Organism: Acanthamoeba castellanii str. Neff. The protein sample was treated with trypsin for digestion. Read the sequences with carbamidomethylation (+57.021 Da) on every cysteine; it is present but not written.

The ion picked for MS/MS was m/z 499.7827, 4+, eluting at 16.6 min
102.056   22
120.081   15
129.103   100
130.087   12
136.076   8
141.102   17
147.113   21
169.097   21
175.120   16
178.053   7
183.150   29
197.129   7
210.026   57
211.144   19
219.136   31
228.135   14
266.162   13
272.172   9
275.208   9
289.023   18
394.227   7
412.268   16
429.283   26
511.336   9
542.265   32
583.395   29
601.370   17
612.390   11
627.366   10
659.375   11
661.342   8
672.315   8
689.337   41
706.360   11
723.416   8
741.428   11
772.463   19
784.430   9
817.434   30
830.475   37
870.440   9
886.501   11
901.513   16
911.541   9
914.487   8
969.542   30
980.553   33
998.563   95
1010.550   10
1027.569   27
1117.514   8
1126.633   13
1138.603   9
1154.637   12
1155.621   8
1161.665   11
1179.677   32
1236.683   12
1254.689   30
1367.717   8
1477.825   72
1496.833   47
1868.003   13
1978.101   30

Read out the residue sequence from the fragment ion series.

In neutral form, the 4+ precursor at m/z 499.7827 has a mass of 1995.102 Da.

y series, read from the C-terminus, starting from water plus a proton (19.018):
y1 147.113: +128.095 = K
y2 275.208: +128.095 = K
y3 412.268: +137.060 = H
y4 511.336: +99.068 = V
y5 612.390: +101.054 = T
y6 741.428: +129.038 = E
y8 969.542: +228.114 = a gap that fits D + L/I, or E + V (order open)
y10 1179.677: +210.135 = a gap that fits L/I + P (order open)
Remaining mass between the last y ion and MH+: 816.43 = residues left unassigned

b ions: N-terminus first, starting mass one proton (1.007):
b 542.265: +541.258 = residues left unassigned
b 689.337: +147.072 = F
b 817.434: +128.097 = K
b 914.487: +97.053 = P
b 1027.569: +113.082 = L/I
b 1126.633: +99.064 = V

From b 1126.633, y 741.428 and the neutral mass: 129.06 = E

What the steps support is <541.258>FKPLVEETVHKK; they leave the rest open. Leu and Ile weigh the same, so both are written L.

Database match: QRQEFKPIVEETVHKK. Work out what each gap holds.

541.258 = QRQE (calculated 541.261)
Total: 1995.090 Da calculated, 1995.102 Da from the precursor.

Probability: 0.90
Annotation: 102.056 -> immonium E | 120.081 -> immonium F | 129.103 -> y1-18 | 130.087 -> y1-17 | 147.113 -> y1 | 275.208 -> y2 | 412.268 -> y3 | 511.336 -> y4 | 542.265 -> b4 | 612.390 -> y5 | 661.342 -> a5 | 672.315 -> b5-17 | 689.337 -> b5 | 723.416 -> y6-18 | 741.428 -> y6 | 817.434 -> b6 | 914.487 -> b7 | 969.542 -> y8 | 1010.550 -> b8-17 | 1027.569 -> b8 | 1126.633 -> b9 | 1161.665 -> y10-18 | 1179.677 -> y10